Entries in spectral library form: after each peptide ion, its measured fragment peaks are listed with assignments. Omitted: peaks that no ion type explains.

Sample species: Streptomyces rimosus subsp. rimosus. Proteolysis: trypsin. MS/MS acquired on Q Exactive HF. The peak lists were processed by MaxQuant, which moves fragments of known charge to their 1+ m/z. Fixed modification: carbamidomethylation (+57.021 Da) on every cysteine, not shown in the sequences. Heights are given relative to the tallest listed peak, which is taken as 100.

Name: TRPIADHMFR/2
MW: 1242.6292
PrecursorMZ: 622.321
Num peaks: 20
86.097 6 imm(L/I)
104.053 2 imm(M)
110.072 10 imm(H)
112.087 2 imm(R-NH3)
120.081 3 imm(F)
158.092 2 y1-NH3+
175.119 18 y1+
241.130 13 b2-NH3+
258.157 7 b2+
261.160 2 b5-H2O++
322.189 1 y2+
338.183 18 b3-NH3+
396.212 6 b7++
461.735 2 b8++
590.288 18 y4+
654.358 16 b6+
776.355 2 y6+
791.421 1 b7+
986.490 28 y8+
1243.642 100 prec+
Conf.: 0.99

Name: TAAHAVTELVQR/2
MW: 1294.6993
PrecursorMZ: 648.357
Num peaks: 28
101.072 8 imm(Q)
110.072 76 imm(H)
112.088 5 imm(R-NH3)
145.098 9 a2+
155.082 7 b2-H2O+
158.093 7 y1-NH3+
173.093 17 b2+
175.120 51 y1+
181.109 13 internal-AH-CO
209.104 34 internal-AH
226.120 4 b3-H2O+
280.142 12 internal-AAH
286.153 3 y2-NH3+
308.173 4 internal-HAV
353.194 19 a4+
381.190 25 b4+
402.249 4 y3+
424.234 6 a5+
452.227 23 b5+
515.337 5 y4+
551.296 8 b6+
561.307 4 b11++
644.375 10 y5+
745.424 50 y6+
844.491 69 y7+
915.530 100 y8+
1052.589 72 y9+
1123.631 7 y10+
Conf.: 0.99

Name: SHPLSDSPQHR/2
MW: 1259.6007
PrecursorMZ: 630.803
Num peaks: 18
110.072 5 imm(H)
173.129 21 internal-LS-CO
175.119 6 y1+
183.150 9 internal-PL-CO
197.104 13 a2+
201.124 3 internal-LS
207.089 2 b2-H2O+
211.145 4 internal-PL
225.099 72 b2+
226.120 3 internal-PQ
537.287 2 y4+
578.285 2 y10-H2O++
624.322 19 y5+
739.354 1 y6+
826.383 17 y7+
939.459 5 y8+
1019.489 3 y9-NH3+
1036.517 100 y9+
Conf.: 0.90

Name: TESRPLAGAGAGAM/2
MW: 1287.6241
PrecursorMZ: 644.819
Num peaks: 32
102.056 14 imm(E)
104.054 17 imm(M)
112.088 5 imm(R-NH3)
150.059 74 y1+
186.088 19 internal-GAG
200.104 9 internal-AGA
203.103 18 a2+
213.088 4 b2-H2O+
221.096 21 y2+
231.098 10 b2+
257.125 14 internal-AGAG
278.118 6 y3+
474.233 11 b4+
561.293 4 b13-H2O++
656.375 5 a6+
684.367 8 b6+
727.414 6 a7+
755.408 16 b7+
812.429 25 b8+
855.474 23 a9+
883.465 42 b9+
922.478 15 b10-H2O+
940.489 100 b10+
983.530 27 a11+
993.516 5 b11-H2O+
1011.526 40 b11+
1040.541 6 y12-H2O+
1050.537 11 b12-H2O+
1058.547 10 y12+
1068.544 56 b12+
1111.590 17 a13+
1139.582 12 b13+
Conf.: 0.99

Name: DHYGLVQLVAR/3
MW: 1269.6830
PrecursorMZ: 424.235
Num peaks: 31
101.072 49 imm(Q)
110.072 88 imm(H)
112.087 6 imm(R-NH3)
136.077 17 imm(Y)
143.118 9 internal-GL-CO
158.094 13 y1-NH3+
171.113 7 internal-GL
175.120 74 y1+
185.165 16 internal-LV-CO
213.160 8 internal-LV
225.099 4 a2+
228.136 5 internal-VQ
229.130 17 y2-NH3+
242.150 5 internal-QL
246.157 30 y2+
253.094 59 b2+
328.197 6 y3-NH3+
334.177 4 internal-YGL
345.225 71 y3+
398.148 4 b3-H2O+
416.159 29 b3+
455.168 7 b4-H2O+
458.309 100 y4+
473.180 69 b4+
558.268 33 a5+
569.342 43 y5-NH3+
586.264 76 b5+
586.367 46 y5+
657.335 5 a6+
685.332 21 b6+
813.387 4 b7+
Conf.: 0.99